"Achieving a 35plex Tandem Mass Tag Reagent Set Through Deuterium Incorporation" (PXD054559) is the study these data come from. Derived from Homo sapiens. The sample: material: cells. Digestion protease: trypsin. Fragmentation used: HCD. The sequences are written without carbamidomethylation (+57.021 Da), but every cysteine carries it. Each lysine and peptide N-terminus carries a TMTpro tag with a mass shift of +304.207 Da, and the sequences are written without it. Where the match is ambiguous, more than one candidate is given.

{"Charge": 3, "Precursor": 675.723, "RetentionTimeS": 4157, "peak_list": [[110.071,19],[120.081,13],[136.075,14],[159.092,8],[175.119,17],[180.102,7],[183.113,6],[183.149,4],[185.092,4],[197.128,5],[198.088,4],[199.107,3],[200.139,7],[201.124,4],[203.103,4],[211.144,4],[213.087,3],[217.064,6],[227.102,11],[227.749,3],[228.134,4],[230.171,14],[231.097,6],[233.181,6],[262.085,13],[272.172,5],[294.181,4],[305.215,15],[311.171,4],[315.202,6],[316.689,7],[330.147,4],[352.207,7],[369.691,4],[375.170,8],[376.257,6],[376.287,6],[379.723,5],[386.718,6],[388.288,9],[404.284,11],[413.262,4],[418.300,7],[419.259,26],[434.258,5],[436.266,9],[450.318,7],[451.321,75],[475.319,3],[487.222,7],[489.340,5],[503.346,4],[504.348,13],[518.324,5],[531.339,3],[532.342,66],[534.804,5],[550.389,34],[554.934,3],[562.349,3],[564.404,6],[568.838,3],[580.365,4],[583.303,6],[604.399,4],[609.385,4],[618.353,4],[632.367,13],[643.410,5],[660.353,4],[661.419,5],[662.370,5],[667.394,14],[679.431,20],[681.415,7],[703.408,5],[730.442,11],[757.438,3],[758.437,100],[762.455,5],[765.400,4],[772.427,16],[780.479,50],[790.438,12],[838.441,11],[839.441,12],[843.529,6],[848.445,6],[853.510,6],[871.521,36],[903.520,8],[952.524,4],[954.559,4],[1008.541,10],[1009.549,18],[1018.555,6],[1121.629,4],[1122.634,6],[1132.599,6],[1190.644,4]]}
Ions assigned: int LP-CO (183.149); int PE-CO (199.107); int NI-CO (200.139); int TE-CO (203.103); int LP (211.144); int TE-H2O (213.087); int PE (227.102); int NI (228.134); int TE (231.097); int M[+15.9949]N (262.085); tag ion (305.215); int IM[+15.9949]N (375.170); b1 (419.259); y1 (451.321); int PEIM[+15.9949] (487.222); a2 (504.348); b2 (532.342); y2 (550.389); y3-H2O (661.419); y3 (679.431); a4 (730.442); b4 (758.437); y4 (780.479); a5 (843.529); b5-H2O (853.510); b5 (871.521); b6-CH4SO (954.559); b6 (1018.555); b7 (1132.599)
Possible identities:
1. NLPEIM[+15.9949]NITEVK | 99%
Formula: C77[13C]14H155N17[15N]4O27S; Intensity explained: 53%; Bonds covered: 10 of 11; Source protein: EKC/KEOPS complex subunit TPRKB (TPRKB, Q9Y3C4); Measured neutral mass: 2024.147 Da; Residues whose order the peaks leave open: P3-E4